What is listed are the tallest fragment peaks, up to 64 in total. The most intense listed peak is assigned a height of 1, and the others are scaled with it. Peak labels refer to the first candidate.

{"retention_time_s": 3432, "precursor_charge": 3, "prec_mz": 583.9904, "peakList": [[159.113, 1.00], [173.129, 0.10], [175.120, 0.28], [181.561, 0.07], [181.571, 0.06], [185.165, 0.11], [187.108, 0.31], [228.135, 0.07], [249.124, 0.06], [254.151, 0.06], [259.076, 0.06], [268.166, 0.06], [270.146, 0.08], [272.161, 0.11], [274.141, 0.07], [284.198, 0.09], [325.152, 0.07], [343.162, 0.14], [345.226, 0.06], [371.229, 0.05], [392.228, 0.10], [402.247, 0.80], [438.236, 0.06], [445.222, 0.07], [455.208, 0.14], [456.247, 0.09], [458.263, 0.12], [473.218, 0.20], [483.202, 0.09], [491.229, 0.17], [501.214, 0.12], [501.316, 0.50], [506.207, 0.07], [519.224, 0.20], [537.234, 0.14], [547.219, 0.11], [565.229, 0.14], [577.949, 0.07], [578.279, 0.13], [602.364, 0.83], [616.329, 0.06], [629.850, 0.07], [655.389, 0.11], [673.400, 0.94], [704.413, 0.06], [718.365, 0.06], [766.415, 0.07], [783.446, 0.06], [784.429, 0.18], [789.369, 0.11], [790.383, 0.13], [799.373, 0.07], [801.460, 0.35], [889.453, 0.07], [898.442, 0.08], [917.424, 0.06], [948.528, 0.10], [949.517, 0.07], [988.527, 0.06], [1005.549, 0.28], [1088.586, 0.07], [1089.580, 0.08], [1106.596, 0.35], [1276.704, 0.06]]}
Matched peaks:
- 159.113: a2
- 175.120: y1
- 187.108: b2
- 228.135: internal GK[Acetyl]
- 254.151: internal K[Acetyl]T-H2O
- 272.161: internal K[Acetyl]T
- 274.141: b3
- 284.198: internal IK[Acetyl]
- 343.162: b4-H2O
- 345.226: y2
- 371.229: internal SIK[Acetyl]
- 392.228: y7-H2O++
- 402.247: y3
- 456.247: b5-H2O
- 458.263: internal SSIK[Acetyl]
- 501.316: y4
- 602.364: y5
- 629.850: y11-H2O++
- 655.389: y6-H2O
- 673.400: y6
- 783.446: y7-H2O
- 784.429: b8-H2O
- 801.460: y7
- 948.528: y8
- 988.527: y9-NH3
- 1005.549: y9
- 1088.586: y10-H2O
- 1089.580: y10-NH3
- 1106.596: y10
- 1276.704: y11
Best hit: SVSSIK[Acetyl]TGFQATVGK[Acetyl]R, 0.90
PTMs: acetylation on K6 and acetylation on K15 | Error: +4.2 ppm | Intensity explained: 70% | Protein match: Eukaryotic translation initiation factor 2 subunit beta (SUI3, P09064) | Position in protein: 267-282 | Organism: Saccharomyces cerevisiae | Measured neutral mass: 1748.949 Da | Order not shown by the fragments: S1-V2, S4-I5

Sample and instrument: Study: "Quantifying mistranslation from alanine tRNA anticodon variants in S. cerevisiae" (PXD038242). The sample was obtained from Saccharomyces cerevisiae. Conditions of this sample: material: cells; medium: medium lacking leucine and uracil. Digested with trypsin. Fragmentation by HCD; spectra measured on Orbitrap Eclipse.